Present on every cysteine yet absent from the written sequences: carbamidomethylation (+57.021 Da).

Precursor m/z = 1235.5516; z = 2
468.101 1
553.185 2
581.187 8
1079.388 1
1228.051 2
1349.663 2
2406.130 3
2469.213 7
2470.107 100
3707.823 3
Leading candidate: CM[Oxidation]CLPGTEGVACQIIEM[Oxidation]ELVK 60%
Explained peaks:
1349.663: y11
468.101: b3
581.187: b4
2470.107: p

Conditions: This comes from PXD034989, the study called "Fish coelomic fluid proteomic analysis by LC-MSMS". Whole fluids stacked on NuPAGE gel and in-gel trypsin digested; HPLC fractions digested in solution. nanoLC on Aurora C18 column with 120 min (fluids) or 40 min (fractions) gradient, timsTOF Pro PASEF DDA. Enzyme used for proteolysis: trypsin. Instrument of acquisition: timsTOF Pro.